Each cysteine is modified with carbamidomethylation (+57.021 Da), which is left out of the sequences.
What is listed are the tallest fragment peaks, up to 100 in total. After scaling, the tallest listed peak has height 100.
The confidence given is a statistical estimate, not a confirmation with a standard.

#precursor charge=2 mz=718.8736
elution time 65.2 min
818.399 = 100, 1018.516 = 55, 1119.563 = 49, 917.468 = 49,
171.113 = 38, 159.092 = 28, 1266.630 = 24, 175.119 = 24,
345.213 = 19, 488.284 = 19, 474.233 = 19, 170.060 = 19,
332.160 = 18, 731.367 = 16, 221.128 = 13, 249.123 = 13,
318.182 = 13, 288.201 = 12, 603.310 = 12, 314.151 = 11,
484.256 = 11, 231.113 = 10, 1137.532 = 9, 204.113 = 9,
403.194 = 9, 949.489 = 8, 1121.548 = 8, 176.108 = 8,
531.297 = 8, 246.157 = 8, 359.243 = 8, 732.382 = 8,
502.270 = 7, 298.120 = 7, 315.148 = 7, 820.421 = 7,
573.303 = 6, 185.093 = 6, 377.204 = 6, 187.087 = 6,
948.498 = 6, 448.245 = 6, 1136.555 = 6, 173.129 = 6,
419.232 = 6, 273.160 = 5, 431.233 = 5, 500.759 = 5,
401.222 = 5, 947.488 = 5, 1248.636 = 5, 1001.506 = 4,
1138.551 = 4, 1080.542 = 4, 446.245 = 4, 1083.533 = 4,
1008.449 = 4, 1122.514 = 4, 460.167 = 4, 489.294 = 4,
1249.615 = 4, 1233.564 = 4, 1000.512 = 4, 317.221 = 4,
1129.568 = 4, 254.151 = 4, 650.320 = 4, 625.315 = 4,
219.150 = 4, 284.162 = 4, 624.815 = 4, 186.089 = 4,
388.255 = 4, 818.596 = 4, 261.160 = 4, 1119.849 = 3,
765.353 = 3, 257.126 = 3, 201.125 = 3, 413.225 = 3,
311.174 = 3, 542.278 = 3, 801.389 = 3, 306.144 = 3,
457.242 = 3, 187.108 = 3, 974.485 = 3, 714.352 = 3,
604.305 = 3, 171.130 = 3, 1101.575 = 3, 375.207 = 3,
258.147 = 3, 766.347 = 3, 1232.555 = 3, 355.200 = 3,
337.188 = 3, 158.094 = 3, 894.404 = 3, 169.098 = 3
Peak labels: y1 +R (175.119), y2 +A (246.157), y3 +I (359.243), y4 +E (488.284), y5 +D (603.310), y6 +Q (731.367), y7 +S (818.399), y8 +V (917.468), y9 +T (1018.516), y10 +T (1119.563), y11 +F (1266.630), b2 +AV (171.113), b3 +F (318.182), b4 +T (419.232), y1-NH3 (158.094), y9-H2O (1000.512), y9-H2O++ (500.759), y11-NH3 (1249.615), y11-H2O++ (624.815), b4-H2O (401.222), b5-H2O (502.270), internal-VS-H2O (169.098), internal-TV-CO (173.129), internal-VS (187.108), internal-TV (201.125), internal-FT-CO (221.128), internal-FT-H2O (231.113), internal-FT (249.123), internal-SQDE (460.167), y11-H2O++ M+1 (625.315), y9-H2O M+1 (1001.506)
Matches: {"AVFTTVSQDEIAR": 0.99}
Modified residues: none
Molecular formula: C62H101N17O22
Calculated mass: 1435.7307 Da
Protein match: Homoserine kinase (thrB, Q1LK22)
Location: 2-14
Protein's organism: Cupriavidus metallidurans
Precursor neutral mass: 1435.733 Da
Order not shown by the fragments: A1-V2

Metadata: Sample organism: Cupriavidus metallidurans CH34. Recorded for this sample: medium: Tris-buffered mineral salt medium with sodium gluconate. The protease here was trypsin. MS/MS on Orbitrap Exploris 480, fragmentation by HCD.